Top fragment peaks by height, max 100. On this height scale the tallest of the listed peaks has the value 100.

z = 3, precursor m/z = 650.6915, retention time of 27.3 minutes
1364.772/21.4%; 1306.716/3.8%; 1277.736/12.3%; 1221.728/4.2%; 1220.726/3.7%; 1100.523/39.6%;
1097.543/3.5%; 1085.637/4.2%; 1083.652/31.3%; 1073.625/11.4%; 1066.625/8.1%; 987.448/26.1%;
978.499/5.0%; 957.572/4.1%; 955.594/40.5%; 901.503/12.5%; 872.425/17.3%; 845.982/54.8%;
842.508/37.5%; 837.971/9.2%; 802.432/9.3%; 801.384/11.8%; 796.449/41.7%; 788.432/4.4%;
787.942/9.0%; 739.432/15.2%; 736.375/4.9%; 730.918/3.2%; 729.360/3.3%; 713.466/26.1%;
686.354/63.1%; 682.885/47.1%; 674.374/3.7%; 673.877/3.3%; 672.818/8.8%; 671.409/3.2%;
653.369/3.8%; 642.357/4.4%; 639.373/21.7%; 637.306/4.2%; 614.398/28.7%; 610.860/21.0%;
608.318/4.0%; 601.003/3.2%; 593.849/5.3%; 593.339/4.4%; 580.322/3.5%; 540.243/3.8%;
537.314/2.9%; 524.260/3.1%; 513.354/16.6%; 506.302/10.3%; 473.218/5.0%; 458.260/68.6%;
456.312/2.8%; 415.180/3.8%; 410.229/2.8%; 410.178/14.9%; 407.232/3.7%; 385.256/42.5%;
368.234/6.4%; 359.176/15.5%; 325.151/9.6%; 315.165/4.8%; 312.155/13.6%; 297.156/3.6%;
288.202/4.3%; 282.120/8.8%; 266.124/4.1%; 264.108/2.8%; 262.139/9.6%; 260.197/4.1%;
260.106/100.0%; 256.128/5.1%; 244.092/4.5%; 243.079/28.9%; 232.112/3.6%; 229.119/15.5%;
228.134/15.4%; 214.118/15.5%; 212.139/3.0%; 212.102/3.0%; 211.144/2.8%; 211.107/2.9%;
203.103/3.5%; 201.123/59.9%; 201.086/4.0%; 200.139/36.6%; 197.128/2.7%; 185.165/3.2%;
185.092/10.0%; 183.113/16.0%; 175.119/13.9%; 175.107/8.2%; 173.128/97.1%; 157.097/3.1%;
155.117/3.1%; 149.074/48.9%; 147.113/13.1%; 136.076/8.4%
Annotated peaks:
175.119 → y1
288.202 → y2
385.256 → y3
513.354 → y4
614.398 → y5
713.466 → y6
842.508 → y7
955.594 → y8
1083.652 → y9
610.860 → y10²⁺
1277.736 → y11
639.373 → y11²⁺
1364.772 → y12
682.885 → y12²⁺
739.432 → y13²⁺
796.449 → y14²⁺
845.982 → y15²⁺
260.106 → b2
359.176 → b3
473.218 → b4
368.234 → y3-NH3
1066.625 → y9-NH3
673.877 → y12-H2O²⁺
674.374 → y12-NH3²⁺
730.918 → y13-NH3²⁺
787.942 → y14-NH3²⁺
901.503 → y16-NH3²⁺
243.079 → b2-NH3
232.112 → a2
173.128 → int IS-CO
183.113 → int IS-H2O
200.139 → int QV-CO
201.123 → int IS
211.107 → int EV-H2O
211.144 → int PL
214.118 → int VN
228.134 → int QV
229.119 → int EV
264.108 → int SGH-H2O
266.124 → int HQ
282.120 → int SGH
297.156 → int NIS-H2O
315.165 → int NIS
410.178 → int SGHQ
458.260 → int EVTK
Possible peptides: {"MQVNISGHQLEVTKPLR": "high"}
PTMs: none; Error: +0.5 ppm; Bond coverage: 15 of 16; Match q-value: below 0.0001

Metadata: Protease: trypsin. Acquisition instrument: Q Exactive.